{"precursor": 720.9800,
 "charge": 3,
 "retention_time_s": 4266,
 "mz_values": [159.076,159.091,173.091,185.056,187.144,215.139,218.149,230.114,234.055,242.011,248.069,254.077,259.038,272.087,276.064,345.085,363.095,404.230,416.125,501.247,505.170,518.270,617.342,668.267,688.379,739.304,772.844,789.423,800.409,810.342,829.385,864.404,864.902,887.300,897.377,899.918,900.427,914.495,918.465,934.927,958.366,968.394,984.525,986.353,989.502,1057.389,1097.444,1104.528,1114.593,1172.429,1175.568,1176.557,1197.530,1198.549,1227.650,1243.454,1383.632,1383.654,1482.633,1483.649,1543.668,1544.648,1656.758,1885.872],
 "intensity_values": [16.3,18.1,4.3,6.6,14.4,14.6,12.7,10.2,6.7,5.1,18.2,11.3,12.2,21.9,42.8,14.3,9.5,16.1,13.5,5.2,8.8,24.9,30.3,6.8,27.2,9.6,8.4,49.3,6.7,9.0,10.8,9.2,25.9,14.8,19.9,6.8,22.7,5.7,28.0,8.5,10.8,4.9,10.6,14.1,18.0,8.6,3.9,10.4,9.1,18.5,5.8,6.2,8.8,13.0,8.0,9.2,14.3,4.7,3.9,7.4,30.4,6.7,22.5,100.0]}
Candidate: none found
Measured neutral mass: 2159.918 Da

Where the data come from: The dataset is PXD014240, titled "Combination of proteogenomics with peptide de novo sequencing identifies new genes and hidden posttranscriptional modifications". Source organism: Sordaria macrospora. Proteins were subjected to digestion with trypsin.